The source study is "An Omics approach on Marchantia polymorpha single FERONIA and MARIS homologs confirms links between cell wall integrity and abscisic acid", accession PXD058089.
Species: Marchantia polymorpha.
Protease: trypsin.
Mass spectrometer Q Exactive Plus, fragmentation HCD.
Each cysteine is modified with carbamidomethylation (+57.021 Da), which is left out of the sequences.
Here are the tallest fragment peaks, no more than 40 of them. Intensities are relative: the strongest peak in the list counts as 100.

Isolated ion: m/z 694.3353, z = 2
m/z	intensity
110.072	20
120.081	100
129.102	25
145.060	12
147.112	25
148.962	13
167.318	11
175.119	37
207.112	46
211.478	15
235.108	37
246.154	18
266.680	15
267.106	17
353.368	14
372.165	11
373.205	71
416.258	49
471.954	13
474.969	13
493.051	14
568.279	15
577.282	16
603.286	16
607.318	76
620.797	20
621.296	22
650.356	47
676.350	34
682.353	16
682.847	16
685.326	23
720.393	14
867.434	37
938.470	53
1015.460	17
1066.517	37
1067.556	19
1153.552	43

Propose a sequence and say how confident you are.
  FSSGAAM[+15.9949]IPHPEK	very high, 99%

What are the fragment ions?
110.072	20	imm H
120.081	100	imm F
129.102	25	y(1)-H2O
145.060	12	SG internal
147.112	25	y(1)
148.962	13	none
167.318	11	none
175.119	37	none
207.112	46	a(2)
211.478	15	none
235.108	37	b(2)
246.154	18	none
266.680	15	none
267.106	17	none
353.368	14	none
372.165	11	none
373.205	71	y(3)
416.258	49	none
471.954	13	none
474.969	13	none
493.051	14	none
568.279	15	y(11)-H2O²⁺
577.282	16	y(11)²⁺
603.286	16	none
607.318	76	y(5)
620.797	20	y(12)²⁺
621.296	22	y(12)²⁺ isotope
650.356	47	none
676.350	34	none
682.353	16	none
682.847	16	none
685.326	23	prec-H2O²⁺
720.393	14	y(6)
867.434	37	y(7)
938.470	53	y(8)
1015.460	17	b(10)
1066.517	37	y(10)
1067.556	19	none
1153.552	43	y(11)

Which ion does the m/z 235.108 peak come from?
That peak, m/z 235.108, is b(2): the first 2 residues (FS), charge 1+.

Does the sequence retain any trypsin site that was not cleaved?
Count: 0.